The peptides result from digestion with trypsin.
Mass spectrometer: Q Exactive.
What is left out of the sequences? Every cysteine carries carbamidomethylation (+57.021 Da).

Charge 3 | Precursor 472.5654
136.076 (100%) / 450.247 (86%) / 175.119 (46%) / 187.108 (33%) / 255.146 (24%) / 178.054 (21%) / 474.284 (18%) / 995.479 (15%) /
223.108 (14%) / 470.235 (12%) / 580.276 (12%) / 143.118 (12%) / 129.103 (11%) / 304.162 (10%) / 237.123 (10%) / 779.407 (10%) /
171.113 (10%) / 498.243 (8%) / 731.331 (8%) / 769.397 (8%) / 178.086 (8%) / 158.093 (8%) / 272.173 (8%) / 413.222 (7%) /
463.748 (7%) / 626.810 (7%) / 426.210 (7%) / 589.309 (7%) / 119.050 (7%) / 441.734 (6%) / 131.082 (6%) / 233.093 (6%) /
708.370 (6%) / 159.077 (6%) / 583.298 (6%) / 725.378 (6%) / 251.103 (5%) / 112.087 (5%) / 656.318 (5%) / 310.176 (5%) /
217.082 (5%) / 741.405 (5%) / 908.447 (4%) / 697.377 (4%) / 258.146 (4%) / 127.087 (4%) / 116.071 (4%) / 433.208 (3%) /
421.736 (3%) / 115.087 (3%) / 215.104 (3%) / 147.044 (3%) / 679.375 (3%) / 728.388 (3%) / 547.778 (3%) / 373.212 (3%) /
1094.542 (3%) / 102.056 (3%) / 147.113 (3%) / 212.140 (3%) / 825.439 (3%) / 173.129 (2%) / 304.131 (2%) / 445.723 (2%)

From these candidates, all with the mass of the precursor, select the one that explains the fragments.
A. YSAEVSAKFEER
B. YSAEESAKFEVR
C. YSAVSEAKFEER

The answer is C. Counting the matched b and y ions gives 11 for A, 6 for B and 14 for C.

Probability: 99%
Identified fragments:
  102.056 Imm-E
  112.087 Imm-R-NH3
  131.082 int(SA-CO)
  136.076 Imm-Y
  143.118 int(AV-CO)
  158.093 y1-NH3
  159.077 int(SA)
  171.113 int(AV)
  175.119 y1
  187.108 int(VS)
  217.082 int(SE)
  223.108 a2
  233.093 b2-H2O
  251.103 b2
  258.146 int(SAV)
  304.131 b3-H2O
  304.162 y2
  433.208 y3
  445.723 y7-H2O²⁺
  498.243 y8²⁺
  547.778 y9²⁺
  580.276 y4
  583.298 y10²⁺
  626.810 y11²⁺
  708.370 y5
  779.407 y6
  908.447 y7
  995.479 y8
  1094.542 y9